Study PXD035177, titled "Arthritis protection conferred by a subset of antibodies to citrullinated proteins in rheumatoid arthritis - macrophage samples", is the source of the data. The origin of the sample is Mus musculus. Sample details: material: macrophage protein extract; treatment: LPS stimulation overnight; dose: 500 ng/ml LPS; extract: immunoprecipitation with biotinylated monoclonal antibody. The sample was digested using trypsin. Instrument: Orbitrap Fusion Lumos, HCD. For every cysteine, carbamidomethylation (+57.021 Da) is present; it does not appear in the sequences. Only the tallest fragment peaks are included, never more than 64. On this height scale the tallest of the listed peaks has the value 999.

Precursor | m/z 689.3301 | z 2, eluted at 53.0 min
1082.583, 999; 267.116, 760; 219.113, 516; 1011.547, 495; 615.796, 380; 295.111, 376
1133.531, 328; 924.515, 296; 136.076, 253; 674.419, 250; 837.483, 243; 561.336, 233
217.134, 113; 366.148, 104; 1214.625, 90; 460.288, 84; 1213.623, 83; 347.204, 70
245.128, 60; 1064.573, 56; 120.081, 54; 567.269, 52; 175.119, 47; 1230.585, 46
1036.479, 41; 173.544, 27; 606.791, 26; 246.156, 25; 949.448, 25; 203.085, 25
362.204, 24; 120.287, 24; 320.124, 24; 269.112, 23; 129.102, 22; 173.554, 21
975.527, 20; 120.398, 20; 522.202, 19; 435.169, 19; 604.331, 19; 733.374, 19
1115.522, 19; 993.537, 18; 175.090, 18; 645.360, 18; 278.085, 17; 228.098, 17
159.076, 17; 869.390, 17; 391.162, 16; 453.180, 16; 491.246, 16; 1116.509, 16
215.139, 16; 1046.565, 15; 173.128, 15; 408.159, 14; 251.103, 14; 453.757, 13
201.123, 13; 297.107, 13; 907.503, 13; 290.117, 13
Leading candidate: FPPSSEELETNK (confident, 99%)
PTMs: none; Chemical formula: C60H92N14O23; Calculated monoisotopic mass: 1376.6460 Da; Precursor error: -0.2 ppm; Intensity explained: 19%; Backbone bonds with an ion: 8 of 11; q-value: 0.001; Neutral mass: 1376.646 Da; Termini: one end was not made by the enzyme; Residues whose order the peaks leave open: S5-E6, T10-K12
Labelled peaks: 120.081 = imm(F), 129.102 = y1-H2O, 217.134 = a2, 245.128 = b2, 362.204 = y3, 491.246 = y4, 567.269 = y10 2+, 604.331 = y5, 606.791 = y11-H2O 2+, 615.796 = y11 2+, 733.374 = y6, 949.448 = y8, 1036.479 = y9, 1115.522 = y10-H2O, 1116.509 = y10-NH3, 1133.531 = y10, 1230.585 = y11